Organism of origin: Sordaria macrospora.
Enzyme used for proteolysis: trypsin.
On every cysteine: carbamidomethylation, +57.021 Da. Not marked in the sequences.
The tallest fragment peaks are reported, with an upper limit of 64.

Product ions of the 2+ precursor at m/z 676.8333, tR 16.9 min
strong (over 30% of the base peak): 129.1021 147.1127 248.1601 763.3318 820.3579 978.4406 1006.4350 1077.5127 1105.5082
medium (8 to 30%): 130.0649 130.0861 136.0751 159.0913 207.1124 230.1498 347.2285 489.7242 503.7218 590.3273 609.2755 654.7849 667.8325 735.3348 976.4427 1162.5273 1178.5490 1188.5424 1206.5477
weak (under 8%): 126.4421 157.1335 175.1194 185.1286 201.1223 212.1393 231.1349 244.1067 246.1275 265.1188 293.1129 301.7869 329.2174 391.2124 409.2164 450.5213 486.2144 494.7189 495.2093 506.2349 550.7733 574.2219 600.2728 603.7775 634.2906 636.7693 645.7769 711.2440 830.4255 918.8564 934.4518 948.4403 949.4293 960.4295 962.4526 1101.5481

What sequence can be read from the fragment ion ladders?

The precursor is at m/z 676.8333, its charge is 2+, and its neutral mass is 1351.652 Da.

y ions: C-terminus first, starting mass water plus a proton (19.018):
y1 147.1127: +128.0949 = K
y2 248.1601: +101.0474 = T
y3 347.2285: +99.0684 = V
y5 590.3273: +243.0988 = perhaps D + Q, or E + N, or G + W (order unknown)
y 962.4526: +372.1253 = residues not identified by this step
Step from the last y ion to MH+: 390.21 = residues not identified by this step

For the b series, read from the N-terminus and start from a proton (1.007):
b 391.2124: +390.2051 = residues not identified by this step
b 506.2349: +115.0225 = D
b 634.2906: +128.0557 = Q
b 763.3318: +129.0412 = E
b 820.3579: +57.0261 = G
b 1006.4350: +186.0771 = W
b 1105.5082: +99.0732 = V
b 1206.5477: +101.0395 = T
End of the b ladder to MH+ - H2O: 128.10 = K

So far the sequence reads [390.2051]DQEGWVTK, with masses in place of the unread parts.

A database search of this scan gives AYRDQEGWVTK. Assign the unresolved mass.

390.2051 = AYR (calculated 390.202)
Peptide mass: 1351.652 Da (calculated).

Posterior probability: 0.99
Annotation: y1 (147.1127), y2 (248.1601), y3 (347.2285), y5 (590.3273), y8 (962.4526), b3 (391.2124), b4 (506.2349), b5 (634.2906), b6 (763.3318), b7 (820.3579), b8 (1006.4350), b8^2+ (503.7218), b9 (1105.5082), b10 (1206.5477), b10^2+ (603.7775), y1-18 (129.1021), y1-17 (130.0861), y2-18 (230.1498), y2-17 (231.1349), y3-18 (329.2174), y9-18^2+ (550.7733), b8-18^2+ (494.7189), b8-17^2+ (495.2093), b10-18 (1188.5424), a2 (207.1124), a8 (978.4406), a9 (1077.5127), a10 (1178.5490), parent-18^2+ (667.8325), internal VT (201.1223), internal GW (244.1067), imm. Y (136.0751), imm. W (159.0913)